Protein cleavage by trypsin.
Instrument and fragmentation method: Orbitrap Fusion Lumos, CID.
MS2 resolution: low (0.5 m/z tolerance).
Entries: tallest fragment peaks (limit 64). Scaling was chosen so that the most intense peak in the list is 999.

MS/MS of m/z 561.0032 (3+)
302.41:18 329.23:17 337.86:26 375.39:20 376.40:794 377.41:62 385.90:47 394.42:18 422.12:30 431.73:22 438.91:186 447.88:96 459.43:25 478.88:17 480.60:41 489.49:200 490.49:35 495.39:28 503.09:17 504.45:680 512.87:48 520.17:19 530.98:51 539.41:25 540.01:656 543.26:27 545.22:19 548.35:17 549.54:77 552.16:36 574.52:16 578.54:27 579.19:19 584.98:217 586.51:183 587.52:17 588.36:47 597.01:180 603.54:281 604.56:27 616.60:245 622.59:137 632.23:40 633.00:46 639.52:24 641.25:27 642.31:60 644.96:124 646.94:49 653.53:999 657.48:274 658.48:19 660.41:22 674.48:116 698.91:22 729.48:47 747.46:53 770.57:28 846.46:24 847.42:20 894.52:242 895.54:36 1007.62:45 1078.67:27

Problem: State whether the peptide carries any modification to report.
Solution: Yes. Mods: a TMT 6/10/11-plex tag on the N-terminus and a TMT 6/10/11-plex tag on K11.

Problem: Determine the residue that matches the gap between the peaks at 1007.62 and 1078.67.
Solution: Observed difference: 71.05. Matching residue: alanine (A). Residue mass: 71.04.

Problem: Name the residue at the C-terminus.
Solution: Lysine, K.

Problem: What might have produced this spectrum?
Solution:
1) [TMT6plex]-IDTTSFLANLK[TMT6plex] (near certain)

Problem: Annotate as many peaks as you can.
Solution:
337.86 y4^2+
376.40 y1
377.41 y1 iso1
438.91 b6-H2O^2+
447.88 b6^2+
489.49 y2
490.49 y2 iso1
495.39 b7-H2O^2+
504.45 b7^2+
540.01 b8^2+
586.51 y3-NH3
587.52 y3-NH3 iso1
597.01 b9^2+
603.54 y3
604.56 y3 iso1
653.53 b10^2+
657.48 y4-NH3
658.48 y4-NH3 iso1
660.41 b4
674.48 y4
729.48 b5-H2O
747.46 b5
770.57 y5-NH3
894.52 b6
895.54 b6 iso1
1007.62 b7
1078.67 b8

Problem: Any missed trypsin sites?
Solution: Count: 0.

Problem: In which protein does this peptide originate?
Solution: Outer kinetochore KNL1 complex subunit KNL1 (KNL1, Q8NG31), residues 203 to 213.